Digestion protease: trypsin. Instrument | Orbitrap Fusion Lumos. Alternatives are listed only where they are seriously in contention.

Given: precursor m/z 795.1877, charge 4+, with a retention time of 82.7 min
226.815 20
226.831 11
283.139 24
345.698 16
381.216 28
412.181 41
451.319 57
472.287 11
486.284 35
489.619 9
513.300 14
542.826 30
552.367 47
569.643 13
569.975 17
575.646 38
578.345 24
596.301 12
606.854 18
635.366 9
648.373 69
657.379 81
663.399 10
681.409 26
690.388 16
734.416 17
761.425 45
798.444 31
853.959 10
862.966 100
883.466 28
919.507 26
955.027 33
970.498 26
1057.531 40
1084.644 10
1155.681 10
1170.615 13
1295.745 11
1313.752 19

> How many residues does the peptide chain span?
Residue count: 25.

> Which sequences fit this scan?
- [TMTpro]-TFHAPLIAGTPGQELAVISSSDETK[TMTpro] - high

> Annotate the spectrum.
283.14 -> internal PGQ; 345.70 -> b3++; 381.22 -> b4++; 412.18 -> internal PGQE; 451.32 -> y1; 486.28 -> b6++; 542.83 -> b7++; 552.37 -> y2; 578.35 -> b8++; 596.30 -> internal PGQELA; 606.85 -> b9++; 648.37 -> b10-H2O++; 657.38 -> b10++; 663.40 -> y3-H2O; 681.41 -> y3; 690.39 -> b3; 734.42 -> b12++; 761.43 -> b4; 798.44 -> b13++; 853.96 -> b14-H2O++; 862.97 -> b14++; 883.47 -> y5; 919.51 -> b15++; 955.03 -> b16++; 970.50 -> y6; 1057.53 -> y7; 1084.64 -> b7; 1155.68 -> b8; 1170.62 -> y8; 1295.75 -> b10-H2O; 1313.75 -> b10

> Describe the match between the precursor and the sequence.
The calculated value is m/z 795.1876, and the resulting error is +0.1 ppm.

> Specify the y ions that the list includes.
y1, y2, y3, y5, y6, y7 and y8.